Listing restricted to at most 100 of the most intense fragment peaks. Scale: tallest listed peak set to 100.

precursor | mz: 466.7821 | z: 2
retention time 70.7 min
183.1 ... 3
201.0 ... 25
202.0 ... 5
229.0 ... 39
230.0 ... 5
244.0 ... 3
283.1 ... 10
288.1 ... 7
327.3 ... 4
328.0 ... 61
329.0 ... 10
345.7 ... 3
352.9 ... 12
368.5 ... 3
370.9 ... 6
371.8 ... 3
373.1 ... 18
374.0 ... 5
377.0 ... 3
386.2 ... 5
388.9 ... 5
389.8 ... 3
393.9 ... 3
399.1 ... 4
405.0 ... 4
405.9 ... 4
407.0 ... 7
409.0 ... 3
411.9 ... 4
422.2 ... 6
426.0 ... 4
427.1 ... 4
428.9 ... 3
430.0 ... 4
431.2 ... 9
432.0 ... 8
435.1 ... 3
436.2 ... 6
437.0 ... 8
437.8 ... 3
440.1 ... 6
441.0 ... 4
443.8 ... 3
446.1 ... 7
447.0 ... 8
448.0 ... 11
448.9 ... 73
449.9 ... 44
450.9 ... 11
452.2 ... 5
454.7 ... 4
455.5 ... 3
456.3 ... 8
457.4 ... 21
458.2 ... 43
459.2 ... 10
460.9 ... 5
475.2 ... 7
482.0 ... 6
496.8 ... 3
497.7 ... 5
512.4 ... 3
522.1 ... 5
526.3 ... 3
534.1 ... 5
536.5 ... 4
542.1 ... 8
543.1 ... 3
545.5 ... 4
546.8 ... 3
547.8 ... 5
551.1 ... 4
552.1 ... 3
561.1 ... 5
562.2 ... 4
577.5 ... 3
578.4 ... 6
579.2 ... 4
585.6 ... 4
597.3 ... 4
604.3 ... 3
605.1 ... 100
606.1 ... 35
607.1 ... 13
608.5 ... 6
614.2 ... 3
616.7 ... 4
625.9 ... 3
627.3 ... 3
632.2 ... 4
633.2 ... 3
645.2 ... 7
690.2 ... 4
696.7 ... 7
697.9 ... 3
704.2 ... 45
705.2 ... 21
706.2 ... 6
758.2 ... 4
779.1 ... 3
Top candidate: DLVFGLIR
Probability: 95%
Modifications: none; Chemical formula: C44H73N11O11; Precursor error: +0.6 ppm; Explained intensity: 43%; Bonds covered: 4 of 7; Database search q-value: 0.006; Neutral mass: 931.550 Da; Residues the ladder does not order: D1-L2, G5-L6, I7-R8
Fragment ions: 201.0: a2; 229.0: b2; 288.1: y2; 328.0: b3; 352.9: y6++; 458.2: y4; 459.2: y4 M+1; 475.2: b4; 605.1: y5; 606.1: y5 M+1; 645.2: b6; 704.2: y6; 705.2: y6 M+1

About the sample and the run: Untargeted LC-MS runs of samples labelled Opuntia (prickly pear cactus), in two groups coded E and EndoR that were acquired on different occasions. Proteins were cut into peptides with trypsin. These are CID spectra. MS2 resolution: low (0.5 m/z tolerance).